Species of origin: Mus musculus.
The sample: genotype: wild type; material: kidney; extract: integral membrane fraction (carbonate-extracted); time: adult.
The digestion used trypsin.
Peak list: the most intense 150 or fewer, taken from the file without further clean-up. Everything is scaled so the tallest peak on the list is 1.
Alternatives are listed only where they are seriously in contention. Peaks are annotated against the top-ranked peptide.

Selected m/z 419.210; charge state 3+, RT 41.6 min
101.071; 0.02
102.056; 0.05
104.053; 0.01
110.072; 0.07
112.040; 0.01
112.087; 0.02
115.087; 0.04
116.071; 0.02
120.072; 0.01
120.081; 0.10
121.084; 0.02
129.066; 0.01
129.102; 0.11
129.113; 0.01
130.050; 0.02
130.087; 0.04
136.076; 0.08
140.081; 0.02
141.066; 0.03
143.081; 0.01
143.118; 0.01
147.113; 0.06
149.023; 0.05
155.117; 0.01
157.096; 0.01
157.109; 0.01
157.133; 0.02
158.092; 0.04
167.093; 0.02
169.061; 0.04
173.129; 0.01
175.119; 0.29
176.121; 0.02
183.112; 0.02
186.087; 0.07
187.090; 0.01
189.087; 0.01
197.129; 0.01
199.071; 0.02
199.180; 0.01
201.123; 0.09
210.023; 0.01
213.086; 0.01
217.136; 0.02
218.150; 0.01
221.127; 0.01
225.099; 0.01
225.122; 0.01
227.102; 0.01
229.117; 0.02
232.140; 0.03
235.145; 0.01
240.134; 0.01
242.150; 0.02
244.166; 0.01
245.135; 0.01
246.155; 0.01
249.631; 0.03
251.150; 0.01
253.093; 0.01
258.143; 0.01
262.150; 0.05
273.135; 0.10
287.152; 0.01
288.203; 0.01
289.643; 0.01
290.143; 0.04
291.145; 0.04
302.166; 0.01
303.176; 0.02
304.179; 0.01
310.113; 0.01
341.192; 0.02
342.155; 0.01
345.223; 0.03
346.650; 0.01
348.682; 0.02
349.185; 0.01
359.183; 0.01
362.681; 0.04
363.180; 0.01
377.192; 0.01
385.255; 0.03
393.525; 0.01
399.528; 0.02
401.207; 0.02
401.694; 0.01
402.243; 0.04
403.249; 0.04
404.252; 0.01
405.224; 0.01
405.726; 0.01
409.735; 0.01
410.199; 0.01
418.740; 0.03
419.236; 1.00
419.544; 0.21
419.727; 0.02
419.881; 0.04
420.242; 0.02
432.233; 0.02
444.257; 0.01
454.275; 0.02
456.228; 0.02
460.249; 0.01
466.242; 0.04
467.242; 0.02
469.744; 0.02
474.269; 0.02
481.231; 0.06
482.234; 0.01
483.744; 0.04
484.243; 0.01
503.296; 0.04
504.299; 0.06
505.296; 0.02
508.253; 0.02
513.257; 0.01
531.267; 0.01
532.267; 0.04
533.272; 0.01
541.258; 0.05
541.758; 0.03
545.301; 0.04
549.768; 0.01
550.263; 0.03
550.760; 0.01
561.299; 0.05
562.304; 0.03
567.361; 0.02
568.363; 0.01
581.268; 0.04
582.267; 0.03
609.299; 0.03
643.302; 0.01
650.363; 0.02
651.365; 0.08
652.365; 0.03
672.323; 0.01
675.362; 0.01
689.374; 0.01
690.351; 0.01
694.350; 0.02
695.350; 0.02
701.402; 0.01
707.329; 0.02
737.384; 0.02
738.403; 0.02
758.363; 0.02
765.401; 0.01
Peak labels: y1 = 175.119, y2 = 290.143, y4 = 532.267, y6 = 758.363, y8(2+) = 531.267, b2 = 342.155, b3(2+) = 249.631, b5(2+) = 362.681, b7(2+) = 483.744, b8(2+) = 541.258, y1-18 = 157.109, y1-17 = 158.092, y5-18 = 643.302, b3-17 = 481.231, b4-17(2+) = 289.643, b5-17 = 707.329, a1 = 167.093, immonium E = 102.056, immonium H = 110.072, immonium R-17 = 112.087, immonium F = 120.081, immonium R = 129.113, immonium F 13C = 121.084, y1 13C = 176.121, b5(2+) 13C = 363.180, b3-17 13C = 482.234, b7(2+) 13C = 484.243, y4 13C = 533.272, b8(2+) 13C = 541.758
Candidate: [+57.0215]-HFRPELEDR
Probability: 60%
Could also be: H[+57.0215]FRPELEDR [30%]
Organism: Mus musculus